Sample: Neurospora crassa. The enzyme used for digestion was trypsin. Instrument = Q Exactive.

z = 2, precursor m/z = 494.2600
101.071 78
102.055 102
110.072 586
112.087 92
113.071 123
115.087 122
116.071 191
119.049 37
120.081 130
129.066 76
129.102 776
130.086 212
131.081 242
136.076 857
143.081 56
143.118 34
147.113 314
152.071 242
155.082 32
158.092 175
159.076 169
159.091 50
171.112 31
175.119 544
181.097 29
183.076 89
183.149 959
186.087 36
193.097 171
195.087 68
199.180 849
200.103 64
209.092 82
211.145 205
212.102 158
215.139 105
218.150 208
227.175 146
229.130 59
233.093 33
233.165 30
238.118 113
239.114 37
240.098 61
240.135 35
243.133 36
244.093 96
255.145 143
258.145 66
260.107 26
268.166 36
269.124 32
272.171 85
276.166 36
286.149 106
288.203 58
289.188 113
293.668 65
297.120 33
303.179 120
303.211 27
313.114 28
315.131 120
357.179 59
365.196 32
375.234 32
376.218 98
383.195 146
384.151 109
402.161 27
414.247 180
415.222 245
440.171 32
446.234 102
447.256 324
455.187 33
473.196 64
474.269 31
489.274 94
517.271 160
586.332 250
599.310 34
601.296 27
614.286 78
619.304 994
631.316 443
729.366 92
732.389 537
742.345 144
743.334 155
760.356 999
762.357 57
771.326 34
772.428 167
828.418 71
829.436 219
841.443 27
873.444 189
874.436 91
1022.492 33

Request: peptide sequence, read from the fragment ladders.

The precursor at m/z 494.2600, charge 2+, has a neutral mass of 986.505 Da.

y ions in order from the C-terminus, measured from water plus a proton (19.018):
y1 147.113: +128.095 = K
y2 218.150: +71.037 = A
y3 289.188: +71.038 = A
y4 376.218: +87.030 = S
y5 447.256: +71.038 = A
y7 619.304: +172.048 = maybe D + G; order not shown
y8 732.389: +113.085 = L/I
y9 829.436: +97.047 = P
How far from the last y ion to MH+? 158.08 = maybe A + S, or G + T; order not shown

These singly charged ions give only part of the sequence: [158.08]PL[172.048]ASAAK. Each L may be isoleucine.

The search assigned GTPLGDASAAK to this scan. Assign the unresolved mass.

GT accounts for the 158.08 gap (calc. 158.069).
GD accounts for the 172.048 gap (calc. 172.048).
Total: 986.503 Da calculated, 986.505 Da from the precursor.

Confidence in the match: 0.99
Peak labels: y1-H2O 129.102, y1-NH3 130.086, a2 131.081, y1 147.113, b2 159.076, y2 218.150, b3-H2O 238.118, GDA internal 244.093, PLG internal 268.166, y3 289.188, LGDA internal 357.179, y4 376.218, PLGD internal 383.195, y9++ 415.222, y5 447.256, y7-H2O 601.296, y7 619.304, y8 732.389, y9 829.436